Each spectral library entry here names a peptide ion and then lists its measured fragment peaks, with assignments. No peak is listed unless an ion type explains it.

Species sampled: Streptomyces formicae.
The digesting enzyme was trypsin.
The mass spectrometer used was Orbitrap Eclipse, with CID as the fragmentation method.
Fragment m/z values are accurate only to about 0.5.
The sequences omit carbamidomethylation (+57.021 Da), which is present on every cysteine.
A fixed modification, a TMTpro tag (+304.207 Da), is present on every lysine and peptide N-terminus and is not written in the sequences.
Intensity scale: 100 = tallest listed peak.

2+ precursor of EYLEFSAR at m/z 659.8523
316.18[5] <y3-NH3+>
406.24[5] <a1+>
434.28[24] <b1+>
463.24[8] <y4-NH3+>
480.27[74] <y4+>
597.32[10] <b2+>
609.32[5] <y5+>
650.79[43] <p-H2O++>
710.39[20] <b3+>
722.43[7] <y6+>
839.53[100] <b4+>
840.36[6] <b4+ 13C>
885.43[34] <y7+>
986.51[22] <b5+>
1055.51[6] <b6-H2O+>
1073.57[14] <b6+>
1126.65[17] <b7-H2O+>
1144.53[16] <b7+>
1145.62[10] <b7+ 13C>
Confidence in the match: confident

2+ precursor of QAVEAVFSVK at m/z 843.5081
405.26[9] <a1+>
433.32[42] <b1+>
451.39[86] <y1+>
504.38[36] <b2+>
550.34[30] <y2+>
575.34[8] <a3+>
603.41[49] <b3+>
637.42[67] <y3+>
638.36[6] <y3+ 13C>
732.48[61] <b4+>
733.38[6] <b4+ 13C>
784.52[100] <y4+>
785.42[11] <y4+ 13C>
803.52[57] <b5+>
834.53[18] <p-H2O++>
883.55[37] <y5+>
902.54[99] <b6+>
903.46[13] <b6+ 13C>
954.61[57] <y6+>
955.48[16] <y6+ 13C>
1049.56[71] <b7+>
1050.51[16] <b7+ 13C>
1065.62[8] <y7-H2O+>
1083.62[68] <y7+>
1084.59[11] <y7+ 13C>
1118.66[16] <b8-H2O+>
1136.69[32] <b8+>
1137.57[5] <b8+ 13C>
1182.73[42] <y8+>
1217.70[85] <b9-H2O+>
1235.70[16] <b9+>
1253.77[47] <y9+>
1254.75[10] <y9+ 13C>
Confidence in the match: confident

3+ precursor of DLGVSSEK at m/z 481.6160
290.62[7] <y2++>
345.14[16] <b4++>
377.71[29] <y4++>
388.71[29] <b5++>
423.21[40] <b6-H2O++>
451.33[100] <y1+>
455.85[22] <y6++>
475.78[22] <p-H2O+++>
496.79[13] <b7++>
580.36[30] <y2+>
590.36[14] <b3+>
667.46[7] <y3+>
689.46[45] <b4+>
690.47[21] <b4+ 13C>
776.53[13] <b5+>
777.37[6] <b5+ 13C>
Confidence in the match: confident